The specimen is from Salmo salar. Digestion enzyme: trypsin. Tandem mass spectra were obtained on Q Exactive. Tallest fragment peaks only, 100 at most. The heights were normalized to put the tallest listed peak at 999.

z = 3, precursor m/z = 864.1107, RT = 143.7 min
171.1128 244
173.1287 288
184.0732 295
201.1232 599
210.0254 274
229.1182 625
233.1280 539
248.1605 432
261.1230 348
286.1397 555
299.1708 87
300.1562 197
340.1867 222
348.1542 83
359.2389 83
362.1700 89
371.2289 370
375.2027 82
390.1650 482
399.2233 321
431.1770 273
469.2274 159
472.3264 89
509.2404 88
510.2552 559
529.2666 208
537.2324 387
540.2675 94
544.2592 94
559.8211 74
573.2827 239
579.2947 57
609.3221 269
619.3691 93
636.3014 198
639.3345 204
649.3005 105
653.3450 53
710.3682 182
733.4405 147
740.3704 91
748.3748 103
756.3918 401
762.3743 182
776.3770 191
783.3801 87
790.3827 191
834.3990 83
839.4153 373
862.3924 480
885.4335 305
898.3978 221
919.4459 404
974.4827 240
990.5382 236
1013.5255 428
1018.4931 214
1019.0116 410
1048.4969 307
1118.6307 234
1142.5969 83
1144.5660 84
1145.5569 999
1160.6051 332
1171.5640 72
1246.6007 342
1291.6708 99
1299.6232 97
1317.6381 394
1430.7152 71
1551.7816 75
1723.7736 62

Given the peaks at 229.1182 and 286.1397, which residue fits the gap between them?
The separation is 57.0215, consistent with glycine (G) at residue mass 57.0215.

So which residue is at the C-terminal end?
Residue: lysine (K).

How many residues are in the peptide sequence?
Number of residues: 23.

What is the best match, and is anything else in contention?
VEGIISNSVNFIATPYEFVFDTK, 99%

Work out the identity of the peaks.
171.1128 internal GI, 201.1232 a2+, 229.1182 b2+, 233.1280 internal PY-CO, 248.1605 y2+, 261.1230 internal PY, 286.1397 b3+, 300.1562 internal EGI, 362.1700 internal TPY, 371.2289 a4+, 375.2027 internal NFI, 390.1650 internal PYE, 399.2233 b4+, 509.2404 internal FVFD, 510.2552 y4+, 537.2324 internal PYEF, 573.2827 y9++, 609.3221 y5+, 636.3014 internal PYEFV, 756.3918 y6+, 783.3801 b8-NH3+, 885.4335 y7+, 1013.5255 b10+, 1048.4969 y8+, 1145.5569 y9+, 1246.6007 y10+, 1299.6232 y11-H2O+, 1317.6381 y11+, 1430.7152 y12+

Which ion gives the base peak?
Peak at m/z 1145.5569, assigned y9+: the last 9 residues (PYEFVFDTK), charge 1+.

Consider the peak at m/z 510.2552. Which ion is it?
Assignment for m/z 510.2552: y4+, i.e. the last 4 residues (FDTK), charge 1+.